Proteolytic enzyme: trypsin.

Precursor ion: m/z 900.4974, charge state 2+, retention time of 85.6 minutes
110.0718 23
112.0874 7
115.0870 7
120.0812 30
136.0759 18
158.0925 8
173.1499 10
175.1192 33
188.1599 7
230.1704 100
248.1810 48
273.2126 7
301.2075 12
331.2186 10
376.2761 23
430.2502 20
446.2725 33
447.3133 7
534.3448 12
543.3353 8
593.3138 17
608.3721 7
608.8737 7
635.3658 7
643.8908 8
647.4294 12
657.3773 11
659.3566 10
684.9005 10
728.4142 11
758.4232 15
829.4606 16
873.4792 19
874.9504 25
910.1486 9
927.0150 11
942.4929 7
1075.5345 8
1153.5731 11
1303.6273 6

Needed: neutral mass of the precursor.
Taking the proton mass 1.00728 off the m/z and then multiplying by 2 gives 1798.980 Da.

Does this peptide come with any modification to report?
Yes, as follows: a TMT 6/10/11-plex tag on the N-terminus and a TMT 6/10/11-plex tag on K12.

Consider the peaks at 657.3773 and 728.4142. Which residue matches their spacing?
Peak-to-peak difference 71.0369; matches alanine (A), residue mass 71.0371.

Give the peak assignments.
  120.0812 Imm-F
  136.0759 Imm-Y
  230.1704 cleaved tag
  273.2126 a1
  301.2075 b1
  376.2761 y1
  430.2502 b2
  447.3133 y2
  534.3448 y3
  543.3353 b3
  647.4294 y4
  657.3773 b4
  728.4142 b5
  1153.5731 b8

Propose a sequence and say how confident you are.
[+229.1629]-AEINAYFDISAK[+229.1629]
Confidence in the match: 99%
Likely also present: [+229.1629]-TFDAFTK[+229.1629]VVAQADARGEFLSDAQLDALSR/4 at m/z 900.98, with y1 175.1192, y4 446.2725, b3 593.3138, y8 873.4792, y10 1075.5345